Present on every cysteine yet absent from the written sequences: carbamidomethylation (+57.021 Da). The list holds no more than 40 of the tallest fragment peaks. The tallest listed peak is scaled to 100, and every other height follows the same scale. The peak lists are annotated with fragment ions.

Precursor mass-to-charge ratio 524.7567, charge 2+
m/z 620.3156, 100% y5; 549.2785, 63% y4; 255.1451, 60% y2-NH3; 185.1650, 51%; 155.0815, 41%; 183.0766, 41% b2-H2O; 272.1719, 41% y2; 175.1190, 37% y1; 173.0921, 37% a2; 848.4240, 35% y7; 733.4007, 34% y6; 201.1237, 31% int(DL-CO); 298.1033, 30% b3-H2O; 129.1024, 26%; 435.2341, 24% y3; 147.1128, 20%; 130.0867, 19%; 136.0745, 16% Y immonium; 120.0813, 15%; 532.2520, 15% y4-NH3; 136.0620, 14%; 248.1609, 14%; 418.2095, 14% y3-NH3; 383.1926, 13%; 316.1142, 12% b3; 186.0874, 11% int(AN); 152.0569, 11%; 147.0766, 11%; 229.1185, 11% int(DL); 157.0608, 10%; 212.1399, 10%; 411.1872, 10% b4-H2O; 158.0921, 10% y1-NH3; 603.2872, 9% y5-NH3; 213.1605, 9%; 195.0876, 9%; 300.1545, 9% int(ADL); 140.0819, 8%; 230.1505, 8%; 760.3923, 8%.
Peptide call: EADLANYPR, probability 0.99
Explained intensity: 69%
Bonds covered: 7 of 8
Taxon: Proteus mirabilis
Neutral mass: 1047.499 Da
Residues whose order the peaks leave open: E1-A2

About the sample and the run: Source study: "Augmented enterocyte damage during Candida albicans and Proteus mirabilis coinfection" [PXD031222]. The study's record names Candida albicans and Proteus mirabilis HI4320. Experimental condition: strain: HI4320; medium: KBM cell culture medium; treatment: none (unconditioned medium); time: 5 h. Proteolytic enzyme: trypsin. What were the spectra measured on? Q Exactive HF.